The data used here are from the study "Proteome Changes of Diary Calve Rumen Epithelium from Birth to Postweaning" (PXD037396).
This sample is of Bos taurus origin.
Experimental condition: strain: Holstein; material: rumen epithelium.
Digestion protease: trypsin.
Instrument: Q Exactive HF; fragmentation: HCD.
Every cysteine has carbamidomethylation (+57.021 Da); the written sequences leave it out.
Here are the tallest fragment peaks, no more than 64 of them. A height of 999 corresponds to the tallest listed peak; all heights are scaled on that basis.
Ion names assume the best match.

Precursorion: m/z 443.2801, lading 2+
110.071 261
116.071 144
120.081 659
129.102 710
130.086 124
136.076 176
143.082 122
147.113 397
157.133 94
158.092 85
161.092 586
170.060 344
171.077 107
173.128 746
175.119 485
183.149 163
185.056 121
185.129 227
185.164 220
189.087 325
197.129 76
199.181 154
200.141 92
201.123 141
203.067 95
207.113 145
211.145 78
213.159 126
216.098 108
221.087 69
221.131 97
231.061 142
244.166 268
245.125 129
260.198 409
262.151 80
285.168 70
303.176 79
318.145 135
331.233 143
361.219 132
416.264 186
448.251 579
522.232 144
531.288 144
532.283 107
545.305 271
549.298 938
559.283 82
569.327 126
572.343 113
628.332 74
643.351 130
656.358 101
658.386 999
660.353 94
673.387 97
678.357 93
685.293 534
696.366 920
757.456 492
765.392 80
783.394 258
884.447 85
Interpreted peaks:
658.386  y6
757.456  y7
175.119  y1
545.305  y5
416.264  y4
158.092  y1-NH3
303.176  y3
211.145  b2-NH3
285.168  y3-H2O
Best match: KVLELAGR
How sure: 99%
Other possibilities: -
Elemental formula: C39H72N12O11; Theoretical neutral mass: 884.5444 Da; Mass error: +1.5 ppm; Matched intensity: 18%; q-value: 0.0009; Measured neutral mass: 884.546 Da
Looks chimeric with: TSFTSVSR [z=2] - b2 189.087, y2 262.151, y3 361.219, y4 448.251, y5 549.298, y6 696.366, y7 783.394